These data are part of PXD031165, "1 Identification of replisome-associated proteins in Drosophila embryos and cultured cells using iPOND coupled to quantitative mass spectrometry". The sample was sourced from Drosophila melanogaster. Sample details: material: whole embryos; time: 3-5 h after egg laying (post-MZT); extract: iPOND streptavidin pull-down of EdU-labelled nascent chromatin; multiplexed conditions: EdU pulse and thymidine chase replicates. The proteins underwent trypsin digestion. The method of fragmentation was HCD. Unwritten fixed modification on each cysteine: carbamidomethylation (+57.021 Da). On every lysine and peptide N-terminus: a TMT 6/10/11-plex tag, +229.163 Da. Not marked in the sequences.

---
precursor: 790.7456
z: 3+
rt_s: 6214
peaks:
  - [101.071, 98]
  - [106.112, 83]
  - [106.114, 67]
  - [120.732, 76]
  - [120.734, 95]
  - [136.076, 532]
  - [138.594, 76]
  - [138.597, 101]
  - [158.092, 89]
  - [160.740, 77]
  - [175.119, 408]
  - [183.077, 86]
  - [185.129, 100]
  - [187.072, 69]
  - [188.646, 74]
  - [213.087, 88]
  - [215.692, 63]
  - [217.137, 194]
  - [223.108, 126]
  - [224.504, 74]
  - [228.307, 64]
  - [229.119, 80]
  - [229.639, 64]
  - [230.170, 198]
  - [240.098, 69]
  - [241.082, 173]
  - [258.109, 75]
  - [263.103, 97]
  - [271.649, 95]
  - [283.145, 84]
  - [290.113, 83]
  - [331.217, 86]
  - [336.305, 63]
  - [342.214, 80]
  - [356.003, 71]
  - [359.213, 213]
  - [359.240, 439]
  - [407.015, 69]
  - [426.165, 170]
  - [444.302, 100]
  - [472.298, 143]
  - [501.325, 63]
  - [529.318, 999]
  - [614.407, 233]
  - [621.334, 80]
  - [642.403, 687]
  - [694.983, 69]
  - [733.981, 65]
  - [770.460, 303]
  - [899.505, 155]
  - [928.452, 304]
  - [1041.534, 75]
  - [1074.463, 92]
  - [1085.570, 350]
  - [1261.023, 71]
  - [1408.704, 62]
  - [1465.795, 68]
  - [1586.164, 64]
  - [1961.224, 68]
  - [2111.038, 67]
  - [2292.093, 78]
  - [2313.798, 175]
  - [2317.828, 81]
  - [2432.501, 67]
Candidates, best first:
#1 ELGIQEADLMIGSYFDALR (0.99)
Modifications: only the fixed ones | Monoisotopic mass: 2369.2140 Da | Precursor error: +0.4 ppm | Backbone bonds with an ion: 12 of 18 | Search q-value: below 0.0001 | Precursor neutral mass: 2369.215 Da | Order taken from the database: A7-D8, L9-M10, G12-Y14, F15-D16, A17-L18
Peak labels: y1+ = 175.119 | y3+ = 359.240 | y5+ = 621.334 | y8+ = 928.452 | y9+ = 1041.534 | b1+ = 359.213 | b2+ = 472.298 | b3+ = 529.318 | b4+ = 642.403 | b5+ = 770.460 | b6+ = 899.505 | b8+ = 1085.570 | y1-NH3+ = 158.092 | y3-NH3+ = 342.214 | a1+ = 331.217 | a2+ = 444.302 | a3+ = 501.325 | a4+ = 614.407 | internal-AL = 185.129 | internal-AD = 187.072 | internal-DL = 229.119 | internal-QE-H2O = 240.098 | internal-QE = 258.109 | internal-FD = 263.103 | internal-YFD = 426.165 | immonium Q = 101.071 | immonium Y = 136.076 | tag ion = 230.170